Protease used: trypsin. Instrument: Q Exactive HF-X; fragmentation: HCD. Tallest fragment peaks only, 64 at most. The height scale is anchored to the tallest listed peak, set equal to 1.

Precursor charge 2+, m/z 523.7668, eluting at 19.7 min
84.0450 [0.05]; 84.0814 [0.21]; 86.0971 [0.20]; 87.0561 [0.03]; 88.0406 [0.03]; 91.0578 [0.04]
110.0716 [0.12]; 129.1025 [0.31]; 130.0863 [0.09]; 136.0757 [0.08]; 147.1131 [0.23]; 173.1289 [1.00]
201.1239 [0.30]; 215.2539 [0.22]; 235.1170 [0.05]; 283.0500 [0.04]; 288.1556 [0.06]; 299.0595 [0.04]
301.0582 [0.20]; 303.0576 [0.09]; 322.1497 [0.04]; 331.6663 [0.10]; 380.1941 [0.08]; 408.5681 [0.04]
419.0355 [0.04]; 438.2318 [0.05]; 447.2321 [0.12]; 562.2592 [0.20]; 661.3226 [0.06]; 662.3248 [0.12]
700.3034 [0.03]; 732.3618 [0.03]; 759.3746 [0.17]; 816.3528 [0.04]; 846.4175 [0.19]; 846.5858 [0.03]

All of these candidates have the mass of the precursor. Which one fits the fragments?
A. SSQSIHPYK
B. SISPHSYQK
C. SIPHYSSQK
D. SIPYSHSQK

Choice B, SISPHSYQK.

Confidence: very high, 99%
Fragment ions: 84.05 (imm Q-NH3), 84.08 (imm K-NH3), 86.10 (imm L/I), 110.07 (imm H), 129.10 (y1-H2O+), 130.09 (y1-NH3+), 136.08 (imm Y), 147.11 (y1+), 173.13 (a2+), 201.12 (b2+), 235.12 (PH internal), 288.16 (b3+), 322.15 (SPH internal), 331.67 (y5++), 380.19 (y6++), 438.23 (y3+), 662.32 (y5+), 759.37 (y6+), 846.42 (y7+)